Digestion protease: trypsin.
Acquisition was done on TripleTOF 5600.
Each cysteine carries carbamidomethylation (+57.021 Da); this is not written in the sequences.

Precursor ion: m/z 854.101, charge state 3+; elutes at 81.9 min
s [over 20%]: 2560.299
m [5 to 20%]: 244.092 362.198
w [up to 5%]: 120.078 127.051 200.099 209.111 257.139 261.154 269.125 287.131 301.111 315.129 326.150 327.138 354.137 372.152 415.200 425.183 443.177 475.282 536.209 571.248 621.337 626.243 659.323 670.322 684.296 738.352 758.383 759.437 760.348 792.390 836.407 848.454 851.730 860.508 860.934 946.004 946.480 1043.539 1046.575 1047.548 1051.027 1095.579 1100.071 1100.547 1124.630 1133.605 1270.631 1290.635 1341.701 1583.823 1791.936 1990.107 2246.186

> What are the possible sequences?
GDAAGAQVVAHELAHSWTGNLITNK - 99%

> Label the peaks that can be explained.
2560.299 is precursor+, 244.092 is b3+, 362.198 is y3+, 1133.605 is y10+, 946.004 is y17++, 2246.186 is y21+, 354.137 is b5-H2O+, 1791.936 is y16+, 261.154 is y2+, 1046.575 is y9+, 860.934 is y15++, 1051.027 is y19-NH3++, 1290.635 is b14+, 372.152 is b5+, 759.437 is y7+, 1341.701 is y12+, 1270.631 is y11+, 315.129 is b4+, 571.248 is b7+, 1100.071 is b22++, 670.322 is b8+, 425.183 is b6-H2O+, 475.282 is y4+, 1583.823 is y14+